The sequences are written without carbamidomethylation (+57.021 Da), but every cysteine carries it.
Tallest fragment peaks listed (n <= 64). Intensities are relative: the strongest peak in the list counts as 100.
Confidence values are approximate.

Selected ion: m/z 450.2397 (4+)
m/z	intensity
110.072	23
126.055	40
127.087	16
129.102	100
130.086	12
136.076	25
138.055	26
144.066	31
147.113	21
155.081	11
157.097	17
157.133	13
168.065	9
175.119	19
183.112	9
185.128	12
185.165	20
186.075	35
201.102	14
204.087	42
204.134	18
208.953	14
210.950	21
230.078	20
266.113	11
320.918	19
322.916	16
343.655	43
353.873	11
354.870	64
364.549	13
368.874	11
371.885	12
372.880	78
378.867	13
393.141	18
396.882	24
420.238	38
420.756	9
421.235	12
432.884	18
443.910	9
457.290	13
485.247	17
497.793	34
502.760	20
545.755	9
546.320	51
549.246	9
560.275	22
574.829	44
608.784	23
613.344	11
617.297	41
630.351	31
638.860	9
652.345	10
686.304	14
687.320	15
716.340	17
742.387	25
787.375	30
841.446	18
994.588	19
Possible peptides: unassigned
Observed mass: 1796.930 Da

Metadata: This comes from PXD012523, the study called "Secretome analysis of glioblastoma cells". The sample derives from Homo sapiens. Conditions of this sample: strain: LN308 glioblastoma cell line; material: conditioned medium (secretome); medium: serum-free DMEM; extract: ethanol-precipitated proteins, tryptic digest. The enzyme used for digestion was trypsin. Note that the data were acquired on Q Exactive with HCD fragmentation.